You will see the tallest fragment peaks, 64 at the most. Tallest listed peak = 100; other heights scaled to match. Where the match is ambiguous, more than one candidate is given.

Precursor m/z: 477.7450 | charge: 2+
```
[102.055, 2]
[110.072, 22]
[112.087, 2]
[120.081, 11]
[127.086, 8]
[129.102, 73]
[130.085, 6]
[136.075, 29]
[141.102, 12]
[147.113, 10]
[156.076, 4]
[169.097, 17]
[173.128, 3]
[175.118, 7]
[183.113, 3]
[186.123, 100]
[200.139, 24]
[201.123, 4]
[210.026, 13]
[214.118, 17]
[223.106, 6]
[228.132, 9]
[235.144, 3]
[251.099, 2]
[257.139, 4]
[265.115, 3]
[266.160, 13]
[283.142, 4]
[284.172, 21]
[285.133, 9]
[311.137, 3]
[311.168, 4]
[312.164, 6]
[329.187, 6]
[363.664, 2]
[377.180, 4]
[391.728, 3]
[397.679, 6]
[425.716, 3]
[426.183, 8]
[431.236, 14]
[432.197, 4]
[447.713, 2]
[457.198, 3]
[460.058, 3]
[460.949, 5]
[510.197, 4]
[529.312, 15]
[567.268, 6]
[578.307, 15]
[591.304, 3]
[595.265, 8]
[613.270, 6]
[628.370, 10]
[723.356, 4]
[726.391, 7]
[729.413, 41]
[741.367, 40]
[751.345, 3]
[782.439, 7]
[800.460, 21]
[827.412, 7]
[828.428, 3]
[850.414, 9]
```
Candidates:
1. NVYFFHK (confidence 99%)
Precursor mass error: -0.5 ppm
Share of listed intensity explained: 53%
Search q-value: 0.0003
Protein: NAD kinase 2 (nadK2, O34934)
Location: 7-13
Precursor neutral mass: 953.475 Da
Explained peaks: 110.072 [imm. H], 120.081 [imm. F], 129.102 [y1-H2O], 130.085 [y1-NH3], 136.075 [imm. Y], 147.113 [y1], 186.123 [a2], 214.118 [b2], 266.160 [y2-H2O], 284.172 [y2], 377.180 [b3], 431.236 [y3], 578.307 [y4], 595.265 [YFFH internal], 741.367 [y5]

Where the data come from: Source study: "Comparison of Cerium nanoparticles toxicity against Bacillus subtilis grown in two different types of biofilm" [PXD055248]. Organism: Bacillus subtilis. Recorded for this sample: strain: NCIB3610. Enzyme used for proteolysis: trypsin. Instrument = Q Exactive.